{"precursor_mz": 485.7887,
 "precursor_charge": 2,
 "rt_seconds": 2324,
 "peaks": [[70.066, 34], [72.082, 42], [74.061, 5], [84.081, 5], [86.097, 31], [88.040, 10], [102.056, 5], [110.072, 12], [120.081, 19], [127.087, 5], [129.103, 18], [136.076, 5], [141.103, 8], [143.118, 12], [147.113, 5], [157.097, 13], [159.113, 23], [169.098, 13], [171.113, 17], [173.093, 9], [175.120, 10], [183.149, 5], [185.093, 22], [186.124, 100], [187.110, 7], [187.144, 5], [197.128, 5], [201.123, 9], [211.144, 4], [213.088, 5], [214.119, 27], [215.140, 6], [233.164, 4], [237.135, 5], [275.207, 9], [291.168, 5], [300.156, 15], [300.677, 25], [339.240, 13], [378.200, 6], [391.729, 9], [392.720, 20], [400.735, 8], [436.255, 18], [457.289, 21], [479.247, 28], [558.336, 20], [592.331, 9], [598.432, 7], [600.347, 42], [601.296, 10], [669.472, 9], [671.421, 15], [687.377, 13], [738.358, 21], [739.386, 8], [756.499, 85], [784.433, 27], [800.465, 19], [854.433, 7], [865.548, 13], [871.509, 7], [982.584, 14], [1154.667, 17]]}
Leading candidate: VAEITPKGR (0.99)
Modified residues: none
Calculated monoisotopic mass: 969.5607 Da
Share of listed intensity explained: 29%
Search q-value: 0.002
Protein match: Transcription and mRNA export factor ENY2 (ENY2, Q9NPA8)
Protein positions: 68-76
Species: Homo sapiens
Observed mass: 969.563 Da
Ion assignments:
- 70.066: imm P
- 72.082: imm V
- 74.061: imm T
- 84.081: imm K-NH3
- 86.097: imm L/I
- 102.056: imm E
- 143.118: a2
- 171.113: b2
- 175.120: y1
- 300.156: b3
- 391.729: y7-H2O++
- 400.735: y7++
- 436.255: y8++
- 457.289: y4
- 558.336: y5
- 671.421: y6
- 800.465: y7
- 871.509: y8

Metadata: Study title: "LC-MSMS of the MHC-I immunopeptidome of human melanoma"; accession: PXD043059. The sample comes from Homo sapiens. Sample details: extract: MHC class I immunoprecipitated peptides. The spectra come from peptides that were not subjected to protease digestion. Analysis was carried out on orbitrap.